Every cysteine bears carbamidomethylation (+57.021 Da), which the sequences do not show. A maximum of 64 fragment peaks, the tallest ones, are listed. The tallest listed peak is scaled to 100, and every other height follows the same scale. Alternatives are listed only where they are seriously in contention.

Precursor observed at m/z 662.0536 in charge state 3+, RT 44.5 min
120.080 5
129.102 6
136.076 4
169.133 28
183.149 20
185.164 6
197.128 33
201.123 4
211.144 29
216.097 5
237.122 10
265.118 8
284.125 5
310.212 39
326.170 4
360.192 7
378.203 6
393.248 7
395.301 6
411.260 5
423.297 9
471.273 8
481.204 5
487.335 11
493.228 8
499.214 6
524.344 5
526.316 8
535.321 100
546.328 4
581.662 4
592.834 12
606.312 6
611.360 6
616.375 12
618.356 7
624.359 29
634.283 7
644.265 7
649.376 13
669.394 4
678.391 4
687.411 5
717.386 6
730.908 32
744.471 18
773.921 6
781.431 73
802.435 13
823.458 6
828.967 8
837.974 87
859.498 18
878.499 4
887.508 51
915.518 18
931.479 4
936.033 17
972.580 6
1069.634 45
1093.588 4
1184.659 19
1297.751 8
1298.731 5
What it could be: {"LPVLTYLDPLDKEALRK": "99%"}
Molecular formula: C92H154N22O26
Theoretical neutral mass: 1983.1405 Da
Bond coverage: 13 of 16
From protein: ATP-dependent Clp protease ATP-binding subunit ClpX (clpX, A0A0H5B2X5)
Protein's organism: Prevotella intermedia
Precursor neutral mass: 1983.139 Da
Residues the ladder does not order: A14-K17
Fragment annotation:
120.080 5 none
129.102 6 y(1)-H2O
136.076 4 Imm-Y
169.133 28 int PV-CO
183.149 20 a(2)
185.164 6 none
197.128 33 int PV
201.123 4 none
211.144 29 b(2)
216.097 5 none
237.122 10 int TY-CO
265.118 8 int TY
284.125 5 none
310.212 39 b(3)
326.170 4 int LDP
360.192 7 int LTY-H2O
378.203 6 int LTY
393.248 7 none
395.301 6 a(4)
411.260 5 int PVLT
423.297 9 b(4)
471.273 8 none
481.204 5 none
487.335 11 y(4)
493.228 8 int TYLD
499.214 6 none
524.344 5 b(5)
526.316 8 y(9)-H2O 2+
535.321 100 y(9) 2+
546.328 4 none
581.662 4 none
592.834 12 y(10) 2+
606.312 6 none
611.360 6 none
616.375 12 y(5)
618.356 7 none
624.359 29 y(16) 3+
634.283 7 none
644.265 7 none
649.376 13 y(11) 2+
669.394 4 b(6)-H2O
678.391 4 none
687.411 5 b(6)
717.386 6 none
730.908 32 y(12) 2+
744.471 18 y(6)
773.921 6 none
781.431 73 y(13) 2+
802.435 13 none
823.458 6 none
828.967 8 y(14)-H2O 2+
837.974 87 y(14) 2+
859.498 18 y(7)
878.499 4 y(15)-H2O 2+
887.508 51 y(15) 2+
915.518 18 b(8)
931.479 4 none
936.033 17 y(16) 2+
972.580 6 y(8)
1069.634 45 y(9)
1093.588 4 none
1184.659 19 y(10)
1297.751 8 y(11)
1298.731 5 none

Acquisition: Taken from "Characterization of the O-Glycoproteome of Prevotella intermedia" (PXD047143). The sample is from Prevotella intermedia ATCC 25611 = DSM 20706. Protease for the digest: trypsin. These spectra were measured on Orbitrap Fusion Lumos.